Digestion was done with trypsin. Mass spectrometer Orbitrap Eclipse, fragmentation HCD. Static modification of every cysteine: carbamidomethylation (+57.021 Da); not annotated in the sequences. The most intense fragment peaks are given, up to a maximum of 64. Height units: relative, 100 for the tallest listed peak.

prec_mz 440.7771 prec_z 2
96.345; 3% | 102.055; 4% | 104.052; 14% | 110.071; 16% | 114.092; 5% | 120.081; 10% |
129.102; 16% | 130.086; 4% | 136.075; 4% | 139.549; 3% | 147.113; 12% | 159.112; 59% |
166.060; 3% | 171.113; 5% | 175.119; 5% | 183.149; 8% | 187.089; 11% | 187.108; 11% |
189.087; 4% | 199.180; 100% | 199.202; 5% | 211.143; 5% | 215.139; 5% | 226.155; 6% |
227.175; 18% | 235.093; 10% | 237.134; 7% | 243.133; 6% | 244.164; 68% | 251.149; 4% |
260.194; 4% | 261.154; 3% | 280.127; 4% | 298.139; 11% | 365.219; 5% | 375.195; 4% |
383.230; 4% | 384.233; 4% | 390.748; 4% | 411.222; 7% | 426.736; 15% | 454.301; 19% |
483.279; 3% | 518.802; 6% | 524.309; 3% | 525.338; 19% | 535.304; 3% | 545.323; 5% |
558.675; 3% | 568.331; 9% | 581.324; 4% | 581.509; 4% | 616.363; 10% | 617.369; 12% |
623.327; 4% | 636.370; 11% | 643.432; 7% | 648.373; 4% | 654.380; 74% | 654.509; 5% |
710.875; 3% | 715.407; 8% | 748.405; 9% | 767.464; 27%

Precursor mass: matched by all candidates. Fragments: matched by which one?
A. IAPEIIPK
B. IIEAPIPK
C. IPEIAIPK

Candidate B.

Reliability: 99%
Labelled peaks: y1 = 147.113; y2 = 244.164; y4 = 454.301; y5 = 525.338; y6 = 654.380; y7 = 767.464; y7^2 = 384.233; b2 = 227.175; b5 = 524.309; y1-H2O = 129.102; y1-NH3 = 130.086; y2-H2O = 226.155; y6-H2O = 636.370; a2 = 199.180; internal-PI-CO = 183.149; internal-PI = 211.143; internal-IE-CO = 215.139; internal-IE = 243.133; internal-EAP-H2O = 280.127; internal-EAP = 298.139; internal-IEAP = 411.222; Imm-E = 102.055